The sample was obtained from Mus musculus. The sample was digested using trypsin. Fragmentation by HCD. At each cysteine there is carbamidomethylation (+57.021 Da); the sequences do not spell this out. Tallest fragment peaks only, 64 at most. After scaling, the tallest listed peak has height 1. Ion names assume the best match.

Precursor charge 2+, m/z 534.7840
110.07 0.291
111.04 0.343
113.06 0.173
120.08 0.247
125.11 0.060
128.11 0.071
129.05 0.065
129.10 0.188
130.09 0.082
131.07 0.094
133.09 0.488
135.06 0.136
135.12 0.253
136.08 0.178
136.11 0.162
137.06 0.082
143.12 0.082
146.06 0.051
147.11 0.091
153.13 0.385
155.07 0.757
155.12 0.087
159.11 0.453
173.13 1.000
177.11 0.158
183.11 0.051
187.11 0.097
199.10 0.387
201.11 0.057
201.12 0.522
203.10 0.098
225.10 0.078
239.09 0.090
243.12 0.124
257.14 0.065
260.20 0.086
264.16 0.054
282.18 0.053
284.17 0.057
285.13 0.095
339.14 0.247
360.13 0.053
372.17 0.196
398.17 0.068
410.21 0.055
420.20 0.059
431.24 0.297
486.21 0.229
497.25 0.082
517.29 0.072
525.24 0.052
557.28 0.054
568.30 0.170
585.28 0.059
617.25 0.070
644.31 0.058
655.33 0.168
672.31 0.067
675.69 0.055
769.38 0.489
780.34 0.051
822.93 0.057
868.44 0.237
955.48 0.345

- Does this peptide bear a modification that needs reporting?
  Yes: a heavy SILAC label on K9.

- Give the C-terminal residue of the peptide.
  Residue: lysine (K).

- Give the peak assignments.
  immonium H = 110.07, immonium F = 120.08, y1-H2O = 135.12, y1-NH3 = 136.11, y1 = 153.13, int SV-CO = 159.11, a2 = 173.13, b2-H2O = 183.11, int SV = 187.11, b2 = 201.12, int SH = 225.10, int HF-CO = 257.14, b3-H2O = 282.18, y2 = 284.17, int HF = 285.13, int NSH = 339.14, int SHF = 372.17, y3 = 431.24, int NSHF = 486.21, y4 = 568.30, y5 = 655.33, y6 = 769.38, y7 = 868.44, y8 = 955.48

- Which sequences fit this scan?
  LSVNSHFMK[Label:13C(6)], probability 99%